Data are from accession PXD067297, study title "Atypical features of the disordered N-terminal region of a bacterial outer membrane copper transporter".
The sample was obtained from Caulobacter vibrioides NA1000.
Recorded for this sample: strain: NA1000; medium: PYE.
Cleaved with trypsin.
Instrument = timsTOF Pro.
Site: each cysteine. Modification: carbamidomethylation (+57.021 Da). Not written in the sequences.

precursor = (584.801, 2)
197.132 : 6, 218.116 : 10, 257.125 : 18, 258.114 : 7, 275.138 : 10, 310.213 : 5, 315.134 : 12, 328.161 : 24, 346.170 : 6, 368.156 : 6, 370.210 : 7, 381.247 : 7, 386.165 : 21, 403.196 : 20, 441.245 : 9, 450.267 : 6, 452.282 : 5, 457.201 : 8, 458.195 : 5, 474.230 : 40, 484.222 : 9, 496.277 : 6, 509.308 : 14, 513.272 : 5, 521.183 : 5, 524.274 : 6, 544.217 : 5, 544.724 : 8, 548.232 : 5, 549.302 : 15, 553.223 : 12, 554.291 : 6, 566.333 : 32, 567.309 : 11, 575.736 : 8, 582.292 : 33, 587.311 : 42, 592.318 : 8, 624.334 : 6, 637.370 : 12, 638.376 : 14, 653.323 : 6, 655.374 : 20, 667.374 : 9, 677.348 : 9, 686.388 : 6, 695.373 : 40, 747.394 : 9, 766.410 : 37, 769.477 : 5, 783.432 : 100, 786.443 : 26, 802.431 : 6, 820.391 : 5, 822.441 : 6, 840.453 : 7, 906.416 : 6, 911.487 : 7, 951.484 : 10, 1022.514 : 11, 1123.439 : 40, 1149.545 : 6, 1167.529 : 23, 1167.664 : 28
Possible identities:
1. ADAQPVLAGQAQ | 99%
Modified residues: none
Elemental formula: C49H81N15O18
Monoisotopic mass: 1167.5884 Da
Explained intensity: 52%
Bond coverage: 9 of 11
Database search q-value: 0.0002
Organism: Caulobacter vibrioides
Order not fixed by the main ion series: A1-A3
Explained peaks:
218.12 y2
346.17 y3
403.20 y4
474.23 y5
587.31 y6
686.39 y7
783.43 y8
911.49 y9
386.17 b4
582.29 b6
695.37 b7
766.41 b8
951.48 b10
1022.51 b11
328.16 y3-H2O
457.20 y5-NH3
368.16 b4-H2O
554.29 a6
667.37 a7
257.13 int. AGQ
310.21 int. PVL
370.21 int. LAGQ
381.25 int. PVLA